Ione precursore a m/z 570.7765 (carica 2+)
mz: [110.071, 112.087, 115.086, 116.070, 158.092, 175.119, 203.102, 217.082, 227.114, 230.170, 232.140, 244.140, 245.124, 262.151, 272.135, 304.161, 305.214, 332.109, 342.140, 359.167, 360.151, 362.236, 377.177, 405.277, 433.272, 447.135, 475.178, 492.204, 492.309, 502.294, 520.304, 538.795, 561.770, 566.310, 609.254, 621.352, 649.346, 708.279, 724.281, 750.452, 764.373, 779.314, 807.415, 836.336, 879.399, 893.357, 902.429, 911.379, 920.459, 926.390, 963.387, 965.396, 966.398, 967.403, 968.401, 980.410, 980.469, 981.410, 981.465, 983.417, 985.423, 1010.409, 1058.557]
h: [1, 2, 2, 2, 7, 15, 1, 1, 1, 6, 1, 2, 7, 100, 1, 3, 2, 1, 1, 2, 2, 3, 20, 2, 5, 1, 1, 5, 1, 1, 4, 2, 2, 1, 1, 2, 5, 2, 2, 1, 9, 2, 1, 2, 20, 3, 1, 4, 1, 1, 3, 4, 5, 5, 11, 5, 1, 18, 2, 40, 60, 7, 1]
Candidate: [+304.2071]-GASEDDSR, very strong, 99%
Calculated mass: 1139.5379 Da | Share of listed intensity explained: 53% | Backbone bonds with an ion: 7 of 7 | Protein match: Tyrosine-protein kinase ABL1 (Abl1, P00520) | Protein's organism: Mus musculus | Precursor neutral mass: 1139.538 Da
Matched peaks:
262.151: y2
879.399: b6
377.177: y3
175.119: y1
764.373: b5
158.092: y1-NH3
245.124: y2-NH3
492.204: y4
433.272: b2
649.346: b4
520.304: b3
362.236: b1
112.087: R-NH3 immonium
244.140: y2-H2O
305.214: cleaved tag
360.151: y3-NH3
708.279: y6
779.314: y7
359.167: y3-H2O
621.352: a4
561.770: prec-H2O²⁺
405.277: a2
217.082: int SE
475.178: y4-NH3
332.109: int SED
502.294: b3-H2O
492.309: a3
447.135: int SEDD

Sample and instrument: This sample is of Mus musculus origin. The digestion used trypsin. Data acquired on Orbitrap Fusion Lumos.